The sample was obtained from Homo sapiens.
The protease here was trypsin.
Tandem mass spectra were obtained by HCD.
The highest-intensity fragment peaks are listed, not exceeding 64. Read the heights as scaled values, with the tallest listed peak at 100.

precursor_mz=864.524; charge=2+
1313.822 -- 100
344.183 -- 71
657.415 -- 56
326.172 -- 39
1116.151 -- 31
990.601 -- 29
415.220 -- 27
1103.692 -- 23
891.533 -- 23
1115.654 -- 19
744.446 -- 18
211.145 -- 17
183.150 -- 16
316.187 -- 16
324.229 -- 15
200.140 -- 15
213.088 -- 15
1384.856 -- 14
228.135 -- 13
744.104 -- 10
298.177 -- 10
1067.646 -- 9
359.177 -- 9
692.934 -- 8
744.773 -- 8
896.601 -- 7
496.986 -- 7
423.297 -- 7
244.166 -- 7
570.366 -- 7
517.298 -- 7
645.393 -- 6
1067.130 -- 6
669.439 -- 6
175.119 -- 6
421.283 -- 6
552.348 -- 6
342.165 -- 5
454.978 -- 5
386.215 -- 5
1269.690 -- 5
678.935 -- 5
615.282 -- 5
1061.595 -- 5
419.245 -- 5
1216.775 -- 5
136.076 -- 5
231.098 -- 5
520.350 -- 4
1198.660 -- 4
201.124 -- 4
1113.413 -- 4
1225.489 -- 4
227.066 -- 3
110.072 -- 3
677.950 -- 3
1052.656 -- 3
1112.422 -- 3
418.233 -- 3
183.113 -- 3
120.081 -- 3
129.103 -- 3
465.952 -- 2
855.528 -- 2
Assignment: [Acetyl]-TSLAPIIVFVKVSSPK (high)
Calculated monoisotopic mass: 1727.0233 Da
Protein match: Voltage-dependent L-type calcium channel subunit beta-3 (CACNB3, P54284)
Protein positions: 283-298
Matched peaks:
1313.822 -- 100 y12
344.183 -- 71 b3
657.415 -- 56 y12²⁺
326.172 -- 39 b3-H2O
1116.151 -- 31 unassigned
990.601 -- 29 y9
415.220 -- 27 b4
1103.692 -- 23 y10
891.533 -- 23 y8
1115.654 -- 19 unassigned
744.446 -- 18 unassigned
211.145 -- 17 internal PI
183.150 -- 16 internal PI-CO
316.187 -- 16 a3
324.229 -- 15 internal PII
200.140 -- 15 unassigned
213.088 -- 15 b2-H2O
1384.856 -- 14 y13
228.135 -- 13 unassigned
744.104 -- 10 unassigned
298.177 -- 10 unassigned
1067.646 -- 9 unassigned
359.177 -- 9 unassigned
692.934 -- 8 y13²⁺
744.773 -- 8 unassigned
896.601 -- 7 unassigned
496.986 -- 7 unassigned
423.297 -- 7 internal PIIV
244.166 -- 7 y2
570.366 -- 7 internal PIIVF
517.298 -- 7 y5
645.393 -- 6 y6
1067.130 -- 6 unassigned
669.439 -- 6 internal PIIVFV
175.119 -- 6 unassigned
421.283 -- 6 unassigned
552.348 -- 6 y10²⁺
342.165 -- 5 unassigned
454.978 -- 5 unassigned
386.215 -- 5 unassigned
1269.690 -- 5 unassigned
678.935 -- 5 unassigned
615.282 -- 5 unassigned
1061.595 -- 5 unassigned
419.245 -- 5 unassigned
1216.775 -- 5 y11
136.076 -- 5 unassigned
231.098 -- 5 b2
520.350 -- 4 unassigned
1198.660 -- 4 unassigned
201.124 -- 4 internal SL
1113.413 -- 4 unassigned
1225.489 -- 4 unassigned
227.066 -- 3 unassigned
110.072 -- 3 unassigned
677.950 -- 3 unassigned
1052.656 -- 3 unassigned
1112.422 -- 3 unassigned
418.233 -- 3 y4
183.113 -- 3 internal SL-H2O
120.081 -- 3 immonium F
129.103 -- 3 y1-H2O
465.952 -- 2 unassigned
855.528 -- 2 unassigned